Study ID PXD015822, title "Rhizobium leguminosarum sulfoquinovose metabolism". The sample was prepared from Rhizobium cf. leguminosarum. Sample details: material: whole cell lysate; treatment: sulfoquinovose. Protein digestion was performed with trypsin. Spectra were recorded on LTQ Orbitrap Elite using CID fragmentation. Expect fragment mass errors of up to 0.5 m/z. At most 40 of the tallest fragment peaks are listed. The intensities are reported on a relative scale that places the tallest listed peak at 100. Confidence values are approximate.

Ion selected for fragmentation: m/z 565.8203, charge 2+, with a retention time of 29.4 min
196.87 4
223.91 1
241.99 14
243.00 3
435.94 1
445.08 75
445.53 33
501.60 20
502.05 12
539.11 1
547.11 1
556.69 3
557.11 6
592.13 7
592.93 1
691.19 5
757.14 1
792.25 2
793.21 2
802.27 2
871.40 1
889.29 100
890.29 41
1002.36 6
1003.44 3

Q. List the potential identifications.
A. KIPTVC[+57.0215]GSLR
Conf.: firm, 99%

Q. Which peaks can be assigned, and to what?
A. 889.29 = y8, 445.08 = y8 2+, 890.29 = y8 13C, 501.60 = y9 2+, 241.99 = b2, 592.13 = y5, 1002.36 = y9, 691.19 = y6, 556.69 = p-H2O 2+, 1003.44 = y9 13C, 792.25 = y7, 592.93 = y5 13C, 539.11 = b5

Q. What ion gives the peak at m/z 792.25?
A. m/z 792.25 is due to y7, that is, the last 7 residues (TVCGSLR), charge 1+.

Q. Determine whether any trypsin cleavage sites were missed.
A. 1: after K1.